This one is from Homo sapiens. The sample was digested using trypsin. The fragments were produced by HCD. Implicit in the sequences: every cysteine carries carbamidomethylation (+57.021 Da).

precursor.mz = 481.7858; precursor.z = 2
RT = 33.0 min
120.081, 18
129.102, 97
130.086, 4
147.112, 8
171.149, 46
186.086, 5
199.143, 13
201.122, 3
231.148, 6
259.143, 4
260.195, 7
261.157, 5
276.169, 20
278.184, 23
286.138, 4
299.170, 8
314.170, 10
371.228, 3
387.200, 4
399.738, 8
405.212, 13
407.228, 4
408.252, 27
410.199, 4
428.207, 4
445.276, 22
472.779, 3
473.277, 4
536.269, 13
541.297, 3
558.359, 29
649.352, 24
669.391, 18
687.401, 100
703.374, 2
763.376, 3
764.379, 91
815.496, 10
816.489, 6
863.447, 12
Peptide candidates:
  FKEIGQLK, 0.99
Mods: none; Monoisotopic mass: 961.5597 Da; Mass error: -2.7 ppm; Bond coverage: 6 of 7; From protein: Vacuolar protein sorting-associated protein 41 homolog (VPS41, P49754); Residues: 436-443; Protein's organism: Homo sapiens; Neutral mass: 961.557 Da
Assigned peaks: immonium F at 120.081 | y1-H2O+ at 129.102 | y1-NH3+ at 130.086 | y1+ at 147.112 | GQ internal at 186.086 | b2-NH3+ at 259.143 | y2+ at 260.195 | b2+ at 276.169 | IGQ internal at 299.170 | y3-NH3+ at 371.228 | b3-H2O+ at 387.200 | y7-NH3++ at 399.738 | b3+ at 405.212 | y7++ at 408.252 | y4+ at 445.276 | precursor-H2O++ at 472.779 | precursor-NH3++ at 473.277 | y5+ at 558.359 | y6-H2O+ at 669.391 | y6+ at 687.401 | b6+ at 703.374 | y7+ at 815.496